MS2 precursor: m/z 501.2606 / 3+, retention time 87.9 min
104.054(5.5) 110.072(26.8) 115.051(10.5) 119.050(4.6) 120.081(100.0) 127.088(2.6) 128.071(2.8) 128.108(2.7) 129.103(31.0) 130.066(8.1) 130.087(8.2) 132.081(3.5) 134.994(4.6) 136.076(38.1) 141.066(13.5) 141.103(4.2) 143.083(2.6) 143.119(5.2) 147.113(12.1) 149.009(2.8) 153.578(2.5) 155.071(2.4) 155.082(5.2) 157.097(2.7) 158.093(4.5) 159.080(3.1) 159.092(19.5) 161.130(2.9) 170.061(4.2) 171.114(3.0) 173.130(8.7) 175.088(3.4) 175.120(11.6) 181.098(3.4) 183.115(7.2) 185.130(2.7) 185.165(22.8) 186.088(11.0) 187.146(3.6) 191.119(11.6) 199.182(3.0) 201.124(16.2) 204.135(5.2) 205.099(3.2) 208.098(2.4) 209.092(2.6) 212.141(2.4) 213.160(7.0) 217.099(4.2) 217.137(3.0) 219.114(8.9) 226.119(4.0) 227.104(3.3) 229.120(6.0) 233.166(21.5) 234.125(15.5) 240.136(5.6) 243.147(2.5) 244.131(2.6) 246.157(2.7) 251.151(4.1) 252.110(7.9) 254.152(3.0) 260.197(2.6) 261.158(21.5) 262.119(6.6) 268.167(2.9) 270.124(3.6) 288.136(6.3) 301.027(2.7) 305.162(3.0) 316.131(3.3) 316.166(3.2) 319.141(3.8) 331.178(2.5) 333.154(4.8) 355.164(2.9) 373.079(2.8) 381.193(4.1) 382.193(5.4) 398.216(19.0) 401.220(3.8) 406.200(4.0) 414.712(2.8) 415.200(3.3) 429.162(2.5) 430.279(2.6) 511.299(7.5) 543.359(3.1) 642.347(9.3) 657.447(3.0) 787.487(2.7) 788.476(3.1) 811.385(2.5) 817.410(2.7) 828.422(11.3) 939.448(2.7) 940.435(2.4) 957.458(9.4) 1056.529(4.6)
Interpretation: GGAFLVEWMIHNK [99%]
Mods: none
Molecular formula: C70H104N18O17S
Error: +3.5 ppm
Intensity explained: 60%
Observed mass: 1500.760 Da
Stretches of unproven order: none
Peak labels:
m/z 104.054: M immonium
m/z 110.072: H immonium
m/z 115.051: b2+
m/z 120.081: F immonium
m/z 129.103: y1-H2O+
m/z 130.087: y1-NH3+
m/z 147.113: y1+
m/z 158.093: a3+
m/z 159.092: W immonium
m/z 185.165: int LV-CO
m/z 186.088: b3+
m/z 191.119: int AF-CO
m/z 201.124: int VE-CO
m/z 213.160: int LV
m/z 219.114: int AF
m/z 229.120: int VE
m/z 243.147: y2-H2O+
m/z 244.131: y2-NH3+
m/z 251.151: int IH
m/z 252.110: int HN
m/z 261.158: y2+
m/z 288.136: int EW-CO
m/z 305.162: a4+
m/z 316.131: int EW
m/z 333.154: b4+
m/z 381.193: y3-NH3+
m/z 382.193: int MIH
m/z 398.216: y3+
m/z 406.200: y6-NH3++
m/z 414.712: y6++
m/z 415.200: int VEW
m/z 511.299: y4+
m/z 642.347: y5+
m/z 811.385: y6-NH3+
m/z 828.422: y6+
m/z 939.448: y7-H2O+
m/z 940.435: y7-NH3+
m/z 957.458: y7+
m/z 1056.529: y8+

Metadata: The study covers Candidatus Kuenenia stuttgartensis and Candidatus Brocadia sapporoensis. Recorded for this sample: material: enrichment culture biomass. Digested with trypsin. MS instrument: Q Exactive | fragmentation: HCD.